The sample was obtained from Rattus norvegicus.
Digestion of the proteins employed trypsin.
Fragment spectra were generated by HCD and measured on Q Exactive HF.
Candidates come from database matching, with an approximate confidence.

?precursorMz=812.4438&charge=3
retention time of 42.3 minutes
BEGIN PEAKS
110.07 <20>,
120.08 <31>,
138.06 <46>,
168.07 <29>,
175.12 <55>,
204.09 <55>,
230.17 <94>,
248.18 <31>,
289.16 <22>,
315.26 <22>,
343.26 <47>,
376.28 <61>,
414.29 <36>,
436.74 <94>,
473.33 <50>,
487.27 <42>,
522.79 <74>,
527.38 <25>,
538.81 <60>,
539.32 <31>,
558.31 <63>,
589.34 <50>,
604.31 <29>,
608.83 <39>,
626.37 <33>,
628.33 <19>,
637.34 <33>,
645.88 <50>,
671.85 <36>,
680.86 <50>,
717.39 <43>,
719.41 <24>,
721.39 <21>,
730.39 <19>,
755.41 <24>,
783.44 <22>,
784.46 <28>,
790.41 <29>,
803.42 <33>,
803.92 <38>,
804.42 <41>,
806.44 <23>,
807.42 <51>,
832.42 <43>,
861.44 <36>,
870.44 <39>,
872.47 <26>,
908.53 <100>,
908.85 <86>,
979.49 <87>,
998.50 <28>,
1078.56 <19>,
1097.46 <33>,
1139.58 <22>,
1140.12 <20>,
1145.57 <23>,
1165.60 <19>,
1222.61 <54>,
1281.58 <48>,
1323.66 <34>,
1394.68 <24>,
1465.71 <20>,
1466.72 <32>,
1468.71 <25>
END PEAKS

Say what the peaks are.
376.28 y1 | 626.37 y3 | 755.41 y4 | 870.44 y5 | 998.50 y6 | 1145.57 y7 | 538.81 b5^2 | 589.34 b6^2 | 645.88 b7^2 | 719.41 b8^2 | 783.44 b9^2 | 671.85 y9-NH3^2 | 806.44 prec-H2O^3 | 120.08 imm. F | 230.17 whole tag

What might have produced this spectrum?
[+229.1629]-K[+229.1629]YNPDTLFQDESYK[+229.1629]
Assignment confidence: confident
Likely interfering peptide: [+229.1629]-RGTGGVDTAATGSVFDISNLDR [z=3] - 175.12 y1 | 604.31 y5 | 717.39 y6 | 832.42 y7 | 979.49 y8 | 1078.56 y9 | 1222.61 y11 | 1323.66 y12